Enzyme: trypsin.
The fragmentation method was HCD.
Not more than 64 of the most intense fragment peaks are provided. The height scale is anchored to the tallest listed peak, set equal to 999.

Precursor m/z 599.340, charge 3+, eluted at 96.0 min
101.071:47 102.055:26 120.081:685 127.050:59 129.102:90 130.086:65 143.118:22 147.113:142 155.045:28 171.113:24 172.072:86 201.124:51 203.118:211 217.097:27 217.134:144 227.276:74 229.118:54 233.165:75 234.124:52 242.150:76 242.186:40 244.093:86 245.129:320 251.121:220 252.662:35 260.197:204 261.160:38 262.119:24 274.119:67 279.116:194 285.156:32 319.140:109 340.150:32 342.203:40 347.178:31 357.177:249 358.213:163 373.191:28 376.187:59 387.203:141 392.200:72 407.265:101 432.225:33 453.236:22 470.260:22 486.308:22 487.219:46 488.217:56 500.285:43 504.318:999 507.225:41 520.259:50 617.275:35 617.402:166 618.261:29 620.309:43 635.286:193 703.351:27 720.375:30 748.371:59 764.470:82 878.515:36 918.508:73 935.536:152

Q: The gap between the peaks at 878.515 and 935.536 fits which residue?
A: The residue mass of glycine (G) is 57.021, which matches the gap of 57.021.

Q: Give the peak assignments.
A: immonium Q 101.071, immonium F 120.081, y1-H2O 129.102, y1-NH3 130.086, internal-LG-CO 143.118, y1 147.113, internal-LG 171.113, internal-GN 172.072, internal-DL-CO 201.124, internal-PF-CO 217.134, internal-DL 229.118, internal-FI-CO 233.165, internal-NF-CO 234.124, internal-LQ 242.150, y2-H2O 242.186, internal-QD 244.093, internal-PF 245.129, a2 251.121, y4^2+ 252.662, y2 260.197, internal-FI 261.160, internal-NF 262.119, b2 279.116, internal-LGN 285.156, internal-GNF 319.140, internal-DLL 342.203, internal-LQD 357.177, internal-FIP 358.213, internal-MLQ 373.191, b3 392.200, y3 407.265, internal-LGNF 432.225, internal-LQDL 470.260, y4-H2O 486.308, internal-MLQD 488.217, y4 504.318, b4 520.259, b5-H2O 617.275, y5 617.402, b5-NH3 618.261, b5 635.286, a6 720.375, b6 748.371, y6 764.470, y7 878.515, y8-NH3 918.508, y8 935.536

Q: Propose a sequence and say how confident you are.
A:
1. FMLQDLLGNFIPFLK: 90%

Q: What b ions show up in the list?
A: b2, b3, b4, b5 and b6.

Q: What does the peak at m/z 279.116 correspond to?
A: The peak at m/z 279.116 is b2: the first 2 residues (FM), charge 1+.

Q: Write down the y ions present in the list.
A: y1, y2, y3, y4, y5, y6, y7 and y8.

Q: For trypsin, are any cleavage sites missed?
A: Missed sites: 0.